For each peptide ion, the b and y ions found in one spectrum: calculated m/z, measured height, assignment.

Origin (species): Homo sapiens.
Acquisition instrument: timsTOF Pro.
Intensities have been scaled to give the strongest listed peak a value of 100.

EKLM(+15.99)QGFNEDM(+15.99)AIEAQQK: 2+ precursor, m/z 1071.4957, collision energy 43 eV
m_z 275.171; h 70; id y2 / m_z 371.229; h 100; id b3
m_z 474.267; h 39; id y4 / m_z 518.264; h 81; id b4
m_z 603.310; h 70; id y5 / m_z 934.466; h 34; id y8
m_z 1208.525; h 18; id b10 / m_z 1426.598; h 51; id b12

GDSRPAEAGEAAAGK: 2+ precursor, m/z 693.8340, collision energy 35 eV
m_z 275.171; h 43; id y3 / m_z 346.208; h 59; id y4
m_z 416.189; h 100; id b4 / m_z 417.246; h 27; id y5
m_z 546.288; h 53; id y6 / m_z 674.347; h 55; id y8
m_z 713.321; h 69; id b7 / m_z 784.358; h 21; id b8
m_z 841.380; h 23; id b9 / m_z 970.422; h 70; id b10
m_z 971.479; h 48; id y11 / m_z 1041.460; h 46; id b11
m_z 1112.497; h 76; id b12 / m_z 1183.534; h 58; id b13

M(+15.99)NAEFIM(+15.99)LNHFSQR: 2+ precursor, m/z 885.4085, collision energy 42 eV
m_z 262.086; h 55; id b2 / m_z 303.178; h 40; id y2
m_z 333.123; h 53; id b3 / m_z 390.210; h 48; id y3
m_z 462.165; h 84; id b4 / m_z 537.278; h 62; id y4
m_z 609.234; h 59; id b5 / m_z 674.337; h 56; id y5
m_z 722.318; h 100; id b6 / m_z 788.380; h 48; id y6
m_z 869.353; h 65; id b7 / m_z 901.464; h 45; id y7
m_z 982.437; h 44; id b8 / m_z 1048.499; h 41; id y8
m_z 1096.480; h 27; id b9 / m_z 1161.583; h 34; id y9
m_z 1308.652; h 53; id y10 / m_z 1437.694; h 27; id y11
m_z 1508.731; h 23; id y12

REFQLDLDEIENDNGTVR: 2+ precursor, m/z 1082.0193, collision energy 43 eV
m_z 546.299; h 63; id y5 / m_z 775.369; h 64; id y7
m_z 789.389; h 54; id b6 / m_z 1017.500; h 72; id b8
m_z 1146.539; h 15; id y10 / m_z 1146.543; h 100; id b9
m_z 1617.739; h 13; id b13

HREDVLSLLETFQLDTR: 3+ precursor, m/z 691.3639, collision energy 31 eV
m_z 269.622; h 50; id b4++ / m_z 276.167; h 51; id y2
m_z 294.167; h 25; id b2 / m_z 316.672; h 80; id y5++
m_z 375.698; h 71; id b6++ / m_z 391.194; h 49; id y3
m_z 419.214; h 100; id b7++ / m_z 440.730; h 50; id y7++
m_z 475.756; h 76; id b8++ / m_z 504.278; h 29; id y4
m_z 505.251; h 39; id y8++ / m_z 532.298; h 82; id b9++
m_z 538.237; h 9; id b4 / m_z 596.820; h 72; id b10++
m_z 618.335; h 20; id y10++ / m_z 632.336; h 55; id y5
m_z 637.305; h 35; id b5 / m_z 647.344; h 60; id b11++
m_z 661.851; h 38; id y11++ / m_z 750.389; h 29; id b6
m_z 779.405; h 48; id y6 / m_z 784.907; h 43; id b13++
m_z 837.421; h 84; id b7 / m_z 880.452; h 39; id y7
m_z 950.505; h 31; id b8 / m_z 1009.495; h 68; id y8
m_z 1063.589; h 15; id b9 / m_z 1122.579; h 29; id y9
m_z 1192.632; h 47; id b10 / m_z 1322.695; h 8; id y11

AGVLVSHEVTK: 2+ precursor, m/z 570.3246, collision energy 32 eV
m_z 228.134; h 100; id b3 / m_z 248.160; h 31; id y2
m_z 341.218; h 30; id b4 / m_z 347.229; h 11; id y3
m_z 440.287; h 26; id b5 / m_z 476.271; h 33; id y4
m_z 613.330; h 21; id y5 / m_z 664.378; h 7; id b7
m_z 700.362; h 57; id y6 / m_z 793.420; h 39; id b8
m_z 799.431; h 60; id y7 / m_z 892.489; h 6; id b9
m_z 912.515; h 30; id y8

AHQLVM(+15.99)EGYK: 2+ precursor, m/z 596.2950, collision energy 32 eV
m_z 209.103; h 97; id b2 / m_z 337.162; h 72; id b3
m_z 367.198; h 96; id y3 / m_z 450.246; h 33; id b4
m_z 643.276; h 60; id y5 / m_z 742.344; h 100; id y6
m_z 855.428; h 67; id y7 / m_z 882.414; h 41; id b8
m_z 983.487; h 31; id y8